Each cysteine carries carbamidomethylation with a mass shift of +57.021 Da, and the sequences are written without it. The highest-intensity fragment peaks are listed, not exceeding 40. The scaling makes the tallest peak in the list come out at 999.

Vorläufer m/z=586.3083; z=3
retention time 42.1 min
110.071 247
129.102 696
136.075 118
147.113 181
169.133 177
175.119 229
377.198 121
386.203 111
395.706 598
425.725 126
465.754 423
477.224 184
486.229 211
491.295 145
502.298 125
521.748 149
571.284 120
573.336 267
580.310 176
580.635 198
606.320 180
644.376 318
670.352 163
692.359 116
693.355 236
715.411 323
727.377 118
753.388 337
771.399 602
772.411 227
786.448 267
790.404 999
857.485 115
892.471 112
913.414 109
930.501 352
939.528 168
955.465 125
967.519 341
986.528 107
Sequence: NGAEREDKAAAAALVDR, highly likely
PTMs: none
Chemical formula: C71H121N25O27
Measured neutral mass: 1755.903 Da
Residues whose order the peaks leave open: N1-K8, L14-D16
Fragment annotation:
| m/z | ion |
|---|---|
| 715.411 | y7 |
| 644.376 | y6 |
| 786.448 | y8 |
| 573.336 | y5 |
| 175.119 | y1 |
| 486.229 | b9²⁺ |
| 477.224 | b9-H2O²⁺ |
| 606.320 | y12-H2O²⁺ |
| 521.748 | b10²⁺ |
| 502.298 | y4 |
| 857.485 | y9 |
| 386.203 | internal-DKAA |

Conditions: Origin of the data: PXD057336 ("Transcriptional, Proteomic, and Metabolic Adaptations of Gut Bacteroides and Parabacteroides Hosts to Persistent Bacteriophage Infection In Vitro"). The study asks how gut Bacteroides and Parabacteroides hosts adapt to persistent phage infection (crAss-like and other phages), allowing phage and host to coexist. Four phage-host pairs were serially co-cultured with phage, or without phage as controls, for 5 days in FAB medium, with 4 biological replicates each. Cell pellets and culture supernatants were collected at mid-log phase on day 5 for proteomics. Proteins were subjected to digestion with trypsin. The peptide ions were fragmented by HCD; the mass spectrometer was Orbitrap Exploris 480.